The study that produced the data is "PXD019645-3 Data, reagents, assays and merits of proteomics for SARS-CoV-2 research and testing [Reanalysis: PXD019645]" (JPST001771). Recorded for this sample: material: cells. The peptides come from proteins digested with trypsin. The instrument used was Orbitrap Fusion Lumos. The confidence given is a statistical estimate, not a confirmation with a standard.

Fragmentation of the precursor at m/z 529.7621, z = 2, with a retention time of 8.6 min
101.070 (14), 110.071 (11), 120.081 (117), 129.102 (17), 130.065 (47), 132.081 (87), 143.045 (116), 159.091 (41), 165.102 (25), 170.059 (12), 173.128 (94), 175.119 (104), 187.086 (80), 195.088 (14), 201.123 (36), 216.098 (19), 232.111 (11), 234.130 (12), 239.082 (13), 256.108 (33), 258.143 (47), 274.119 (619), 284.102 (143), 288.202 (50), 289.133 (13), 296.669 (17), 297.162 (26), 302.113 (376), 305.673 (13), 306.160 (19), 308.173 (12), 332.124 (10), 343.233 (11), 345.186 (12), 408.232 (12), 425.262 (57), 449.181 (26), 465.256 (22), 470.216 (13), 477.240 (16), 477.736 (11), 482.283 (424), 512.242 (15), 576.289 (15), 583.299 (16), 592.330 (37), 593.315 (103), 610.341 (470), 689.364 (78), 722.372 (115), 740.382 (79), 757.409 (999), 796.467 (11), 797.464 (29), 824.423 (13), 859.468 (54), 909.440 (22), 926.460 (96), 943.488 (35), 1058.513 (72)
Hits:
  DWFQGHLR (confidence 99%)
PTMs: none
Elemental formula: C49H67N15O12
Error: +0.3 ppm
Explained intensity: 77%
Neutral mass: 1057.510 Da
Stretches of unproven order: none
Explained peaks: Q immonium (101.07), H immonium (110.07), F immonium (120.08), W immonium (159.09), y1 (175.12), GH internal (195.09), a2 (274.12), b2-18 (284.10), y2 (288.20), y5-17(2+) (297.16), b2 (302.11), y5(2+) (305.67), GHL internal (308.17), y3-17 (408.23), y3 (425.26), b3 (449.18), y4-17 (465.26), FQGH internal (470.22), y4 (482.28), y5-17 (593.32), y5 (610.34), y6-17 (740.38), y6 (757.41), y7-17 (926.46), y7 (943.49), precursor (1058.51)